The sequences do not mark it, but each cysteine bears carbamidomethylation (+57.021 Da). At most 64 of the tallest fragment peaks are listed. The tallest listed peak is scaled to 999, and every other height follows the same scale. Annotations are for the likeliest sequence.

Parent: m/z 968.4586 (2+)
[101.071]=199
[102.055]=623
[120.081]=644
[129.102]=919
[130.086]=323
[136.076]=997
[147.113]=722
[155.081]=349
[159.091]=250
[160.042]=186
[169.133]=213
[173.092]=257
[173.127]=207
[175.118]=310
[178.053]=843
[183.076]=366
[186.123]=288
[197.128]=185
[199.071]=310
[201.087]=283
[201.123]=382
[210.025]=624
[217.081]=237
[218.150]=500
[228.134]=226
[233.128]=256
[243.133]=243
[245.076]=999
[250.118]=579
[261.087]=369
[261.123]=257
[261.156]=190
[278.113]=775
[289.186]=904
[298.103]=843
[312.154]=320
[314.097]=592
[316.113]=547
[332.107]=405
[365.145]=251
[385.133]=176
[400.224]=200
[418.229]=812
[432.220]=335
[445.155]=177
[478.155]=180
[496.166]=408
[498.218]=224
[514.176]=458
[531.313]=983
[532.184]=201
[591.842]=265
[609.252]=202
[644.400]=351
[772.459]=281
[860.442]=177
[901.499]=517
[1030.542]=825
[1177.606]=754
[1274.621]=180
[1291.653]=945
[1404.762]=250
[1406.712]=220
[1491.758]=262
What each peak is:
| m/z | ion |
|---|---|
| 101.07 | immonium Q |
| 102.06 | a1 |
| 120.08 | immonium F |
| 129.10 | y1-H2O |
| 130.09 | y1-NH3 |
| 147.11 | y1 |
| 173.09 | a2 |
| 183.08 | b2-H2O |
| 199.07 | int ES-H2O |
| 201.09 | b2 |
| 201.12 | y2-NH3 |
| 217.08 | int ES |
| 218.15 | y2 |
| 228.13 | int LN |
| 243.13 | int LE |
| 245.08 | int DE |
| 289.19 | y3 |
| 298.10 | b3-H2O |
| 314.10 | int DES-H2O |
| 316.11 | b3 |
| 332.11 | int DES |
| 400.22 | y4-H2O |
| 418.23 | y4 |
| 445.16 | b4 |
| 514.18 | b5-H2O |
| 531.31 | y5 |
| 532.18 | b5 |
| 644.40 | y6 |
| 772.46 | y7 |
| 901.50 | y8 |
| 1030.54 | y9 |
| 1177.61 | y10 |
| 1274.62 | y11-NH3 |
| 1291.65 | y11 |
| 1491.76 | y13 |
Peptide call: EADESLNFEEQILEAAK (prob. 0.99)
PTMs: none | Precursor mass error: -4.3 ppm | Matched intensity: 64% | Cleavages seen: 15 of 16 | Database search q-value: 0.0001 | Measured neutral mass: 1934.903 Da | Stretches of unproven order: E1-A2

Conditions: Organisms in this study: Homo sapiens and Mus musculus. The sample: material: heart; time: neonatal (postnatal day 1); extract: mitochondria-enriched protein extract. Proteins were cut into peptides with trypsin. Instrument = Q Exactive.